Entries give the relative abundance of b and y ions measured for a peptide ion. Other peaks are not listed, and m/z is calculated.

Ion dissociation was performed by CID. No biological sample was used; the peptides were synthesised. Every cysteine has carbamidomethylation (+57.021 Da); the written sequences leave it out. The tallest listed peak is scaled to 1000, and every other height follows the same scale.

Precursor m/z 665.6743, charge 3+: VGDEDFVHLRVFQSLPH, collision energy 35
227.126 ... 41 (y4++),
253.130 ... 278 (y2),
272.124 ... 62 (b3),
366.214 ... 21 (y3),
401.167 ... 52 (b4),
453.246 ... 41 (y4),
492.275 ... 206 (y8++),
506.740 ... 52 (b9++),
516.194 ... 103 (b5),
548.817 ... 247 (y9++),
581.304 ... 155 (y5),
584.791 ... 175 (b10++),
617.346 ... 701 (y10++),
634.325 ... 206 (b11++),
707.859 ... 113 (b12++),
728.373 ... 82 (y6),
740.415 ... 587 (y12++),
762.330 ... 82 (b7),
771.889 ... 155 (b13++),
797.928 ... 660 (y13++),
815.405 ... 268 (b14++),
827.441 ... 52 (y7),
862.449 ... 742 (y14++),
871.947 ... 546 (b15++),
899.389 ... 124 (b8),
920.473 ... 825 (b16++),
948.474 ... 1000 (y16++),
983.542 ... 21 (y8),
1012.473 ... 62 (b9),
1096.626 ... 21 (y9),
1168.575 ... 21 (b10),
1233.685 ... 41 (y10)

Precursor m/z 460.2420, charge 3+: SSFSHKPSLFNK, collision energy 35
147.113 ... 110 (y1),
175.071 ... 140 (b2),
261.156 ... 30 (y2),
304.674 ... 10 (y5++),
322.140 ... 20 (b3),
337.666 ... 20 (b6++),
353.200 ... 400 (y6++),
386.193 ... 20 (b7++),
408.224 ... 80 (y3),
409.172 ... 60 (b4),
417.248 ... 160 (y7++),
429.709 ... 30 (b8++),
486.251 ... 230 (b9++),
521.308 ... 150 (y4),
529.293 ... 510 (y9++),
546.231 ... 50 (b5),
559.785 ... 60 (b10++),
602.827 ... 1000 (y10++),
608.340 ... 140 (y5),
616.807 ... 90 (b11++),
646.343 ... 240 (y11++),
674.326 ... 140 (b6),
705.393 ... 310 (y6),
771.378 ... 10 (b7),
833.488 ... 50 (y7)

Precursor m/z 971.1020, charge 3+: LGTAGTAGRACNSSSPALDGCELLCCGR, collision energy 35
333.147 ... 10 (y5++),
343.198 ... 10 (b4),
392.171 ... 170 (y3),
393.217 ... 30 (b9++),
400.219 ... 10 (b5),
428.735 ... 20 (b10++),
454.210 ... 20 (y7++),
501.267 ... 10 (b6),
508.751 ... 20 (b11++),
534.225 ... 50 (y8++),
552.202 ... 580 (y4),
565.772 ... 10 (b12++),
572.304 ... 30 (b7),
609.288 ... 40 (b13++),
620.249 ... 30 (y10++),
629.325 ... 20 (b8),
652.804 ... 20 (b14++),
665.286 ... 440 (y5),
676.791 ... 20 (y11++),
696.320 ... 100 (b15++),
712.310 ... 20 (y12++),
744.847 ... 50 (b16++),
760.836 ... 1000 (y13++),
778.370 ... 240 (y6),
780.365 ... 190 (b17++),
785.426 ... 110 (b9),
804.352 ... 300 (y14++),
836.907 ... 220 (b18++),
856.464 ... 100 (b10),
891.384 ... 80 (y16++),
894.421 ... 510 (b19++),
907.412 ... 210 (y7),
922.931 ... 110 (b20++),
948.406 ... 90 (y17++),
1002.947 ... 50 (b21++),
1016.494 ... 90 (b11),
1028.421 ... 70 (y18++),
1063.940 ... 80 (y19++),
1067.443 ... 330 (y8),
1124.465 ... 690 (y9),
1130.537 ... 80 (b12),
1141.990 ... 60 (y20++),
1170.501 ... 290 (y21++),
1180.552 ... 380 (b24++),
1206.020 ... 80 (y22++),
1217.569 ... 110 (b13),
1239.491 ... 470 (y10),
1256.543 ... 80 (y23++),
1260.567 ... 260 (b25++),
1285.054 ... 240 (y24++),
1304.601 ... 110 (b14),
1320.573 ... 90 (y25++),
1352.576 ... 160 (y11),
1369.094 ... 20 (b27++),
1371.097 ... 50 (y26++),
1391.633 ... 430 (b15),
1423.613 ... 50 (y12),
1520.665 ... 200 (y13),
1559.723 ... 30 (b17),
1607.698 ... 40 (y14),
1672.807 ... 20 (b18),
1694.729 ... 20 (y15),
1787.834 ... 20 (b19)

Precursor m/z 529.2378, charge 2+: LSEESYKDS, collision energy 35
201.123 ... 85 (b2),
221.077 ... 51 (y2),
300.137 ... 17 (y5++),
330.166 ... 34 (b3),
349.172 ... 68 (y3),
419.203 ... 17 (b7++),
429.180 ... 85 (y7++),
459.209 ... 136 (b4),
472.696 ... 186 (y8++),
476.717 ... 441 (b8++),
512.235 ... 1000 (y4),
546.241 ... 34 (b5),
599.267 ... 169 (y5),
709.304 ... 153 (b6),
728.310 ... 119 (y6),
837.399 ... 68 (b7),
857.352 ... 271 (y7),
944.384 ... 85 (y8),
952.426 ... 68 (b8)

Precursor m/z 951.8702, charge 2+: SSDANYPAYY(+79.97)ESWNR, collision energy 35
361.135 ... 20 (b4),
475.241 ... 30 (y3),
562.273 ... 60 (y4),
584.727 ... 30 (y8++),
633.253 ... 50 (y9++),
638.242 ... 120 (b6),
691.316 ... 80 (y5),
714.785 ... 30 (y10++),
735.294 ... 20 (b7),
771.806 ... 40 (y11++),
806.332 ... 40 (b8),
864.838 ... 30 (y13++),
908.354 ... 70 (y14++),
934.345 ... 310 (y6),
969.395 ... 30 (b9),
1097.409 ... 70 (y7),
1168.446 ... 30 (y8),
1212.425 ... 40 (b10),
1265.499 ... 1000 (y9),
1341.467 ... 20 (b11),
1428.562 ... 120 (y10),
1542.605 ... 20 (y11),
1614.578 ... 10 (b13)